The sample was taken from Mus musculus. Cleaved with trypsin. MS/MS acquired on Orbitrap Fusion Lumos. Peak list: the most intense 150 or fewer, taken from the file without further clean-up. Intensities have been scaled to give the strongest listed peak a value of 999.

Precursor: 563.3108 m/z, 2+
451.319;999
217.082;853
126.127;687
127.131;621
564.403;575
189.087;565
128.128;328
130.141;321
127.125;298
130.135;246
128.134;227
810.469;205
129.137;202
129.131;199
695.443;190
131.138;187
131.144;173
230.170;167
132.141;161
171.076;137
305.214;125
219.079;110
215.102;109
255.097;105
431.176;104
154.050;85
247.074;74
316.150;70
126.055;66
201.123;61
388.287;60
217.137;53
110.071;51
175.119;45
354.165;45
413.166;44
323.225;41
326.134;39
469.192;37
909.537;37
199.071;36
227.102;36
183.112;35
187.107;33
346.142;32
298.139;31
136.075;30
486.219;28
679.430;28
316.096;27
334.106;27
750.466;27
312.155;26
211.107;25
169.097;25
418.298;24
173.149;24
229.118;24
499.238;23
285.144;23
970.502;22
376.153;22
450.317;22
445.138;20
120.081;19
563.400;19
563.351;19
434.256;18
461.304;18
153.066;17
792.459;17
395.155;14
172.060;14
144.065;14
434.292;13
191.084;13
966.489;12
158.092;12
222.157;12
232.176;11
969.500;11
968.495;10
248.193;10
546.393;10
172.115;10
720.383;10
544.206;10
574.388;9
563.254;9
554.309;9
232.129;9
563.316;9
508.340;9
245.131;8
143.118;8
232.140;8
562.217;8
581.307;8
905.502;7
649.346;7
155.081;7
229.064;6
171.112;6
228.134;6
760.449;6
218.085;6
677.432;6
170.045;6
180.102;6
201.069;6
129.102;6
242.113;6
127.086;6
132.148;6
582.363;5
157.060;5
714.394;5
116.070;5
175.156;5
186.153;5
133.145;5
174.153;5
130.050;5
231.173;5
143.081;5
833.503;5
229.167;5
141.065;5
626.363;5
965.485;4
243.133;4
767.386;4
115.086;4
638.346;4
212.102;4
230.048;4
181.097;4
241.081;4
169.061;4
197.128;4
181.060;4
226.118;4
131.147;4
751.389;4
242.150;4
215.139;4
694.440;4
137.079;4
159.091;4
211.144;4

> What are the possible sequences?
#1 SEVDMLK(+304.21) - 85%
#2 another sequence or form - 15%

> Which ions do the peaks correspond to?
ion	m/z
tag reporter	126.127
tag reporter	127.125
tag reporter	127.131
tag reporter	128.128
tag reporter	128.134
tag reporter	129.131
tag reporter	129.137
tag reporter	130.135
tag reporter	130.141
tag reporter	131.138
tag reporter	131.144
tag reporter	131.147
tag reporter	132.141
tag reporter	132.148
tag reporter	133.145
VD-CO internal	187.107
a2	189.087
b2-H2O	199.071
EV-CO internal	201.123
EV-H2O internal	211.107
VD internal	215.102
b2	217.082
ML-CO internal	217.137
b2 iso1	218.085
DM-CO internal	219.079
EV internal	229.118
ML internal	245.131
DM internal	247.074
b3-H2O	298.139
tag ion	305.214
b3	316.150
VDM internal	346.142
b4-H2O	413.166
b4	431.176
y1-NH3	434.292
y1	451.319
b5-H2O	544.206
y2-H2O	546.393
precursor-H2O(2+)	554.309
y3-H2O	677.432
y3	695.443
y4-H2O	792.459
y4	810.469
y5	909.537

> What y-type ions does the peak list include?
y1, y3, y4 and y5.

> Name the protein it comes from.
Annexin A2 (Anxa2, P07356), residues 296 to 302.